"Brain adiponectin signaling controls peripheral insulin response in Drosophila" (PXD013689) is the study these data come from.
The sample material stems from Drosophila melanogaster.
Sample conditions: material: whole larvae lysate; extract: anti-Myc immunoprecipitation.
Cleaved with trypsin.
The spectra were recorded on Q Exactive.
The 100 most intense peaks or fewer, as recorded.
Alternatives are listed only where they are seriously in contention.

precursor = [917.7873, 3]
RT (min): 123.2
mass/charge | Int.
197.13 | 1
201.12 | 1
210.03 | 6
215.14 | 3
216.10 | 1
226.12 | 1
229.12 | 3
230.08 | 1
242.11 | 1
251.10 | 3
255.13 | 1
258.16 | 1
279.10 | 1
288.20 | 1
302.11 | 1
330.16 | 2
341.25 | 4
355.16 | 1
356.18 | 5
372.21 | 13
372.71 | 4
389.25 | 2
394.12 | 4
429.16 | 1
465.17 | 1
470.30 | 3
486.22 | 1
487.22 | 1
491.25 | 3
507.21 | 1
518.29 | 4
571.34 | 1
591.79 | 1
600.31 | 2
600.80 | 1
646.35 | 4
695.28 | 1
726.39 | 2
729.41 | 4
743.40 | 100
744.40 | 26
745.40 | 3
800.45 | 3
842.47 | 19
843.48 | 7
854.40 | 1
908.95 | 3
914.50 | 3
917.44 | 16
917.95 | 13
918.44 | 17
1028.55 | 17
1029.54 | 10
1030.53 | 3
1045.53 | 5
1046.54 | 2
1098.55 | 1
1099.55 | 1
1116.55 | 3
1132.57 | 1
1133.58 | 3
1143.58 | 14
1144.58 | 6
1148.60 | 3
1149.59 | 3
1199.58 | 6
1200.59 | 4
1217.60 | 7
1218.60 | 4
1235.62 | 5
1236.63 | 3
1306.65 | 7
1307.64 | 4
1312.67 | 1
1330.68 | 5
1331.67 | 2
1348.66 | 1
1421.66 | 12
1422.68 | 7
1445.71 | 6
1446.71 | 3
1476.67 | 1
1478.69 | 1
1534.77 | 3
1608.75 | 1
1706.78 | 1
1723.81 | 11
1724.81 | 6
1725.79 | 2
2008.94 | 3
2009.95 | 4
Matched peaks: 288.20 y2, 389.25 y3, 518.29 y4, 646.35 y5, 743.40 y6, 372.21 y6++, 842.47 y7, 1028.55 y8, 1143.58 y9, 1306.65 y10, 1421.66 y11, 1534.77 y12, 341.25 b3, 470.30 b4, 571.34 b5, 729.41 b7, 800.45 b8, 914.50 b9, 1116.55 b11, 1217.60 b12, 1330.68 b13, 1445.71 b14, 1723.81 b16, 2008.94 b18, 726.39 y6-NH3, 1098.55 b11-H2O, 1199.58 b12-H2O, 600.31 b12-H2O++, 1312.67 b13-H2O, 1706.78 b16-NH3, 197.13 internal VP, 201.12 internal ID-CO, 215.14 internal TI, 226.12 internal PQ, 229.12 internal ID, 230.08 internal ND, 251.10 internal DY-CO, 279.10 internal DY, 302.11 internal DW, 330.16 internal TID, 355.16 internal PQE, 394.12 internal DYD, 507.21 internal IDYD, 372.71 y6++ 13C, 744.40 y6 13C, 745.40 y6 13C2, 843.48 y7 13C, 1099.55 b11-H2O 13C, 1144.58 y9 13C, 1200.59 b12-H2O 13C, 1307.64 y10 13C, 1446.71 b14 13C, 1724.81 b16 13C, 2009.95 b18 13C
Interpretation: KVIETGTANDSTIDYDWVPQETLR
Confidence: 0.99
Could also be: none in contention
Modified residues: none
Precursor error: +0.1 ppm
Backbone bonds with an ion: 18 of 23
Species: Drosophila melanogaster
Observed mass: 2750.340 Da
Residues the ladder does not order: K1-I3, G6-T7, D10-S11, L23-R24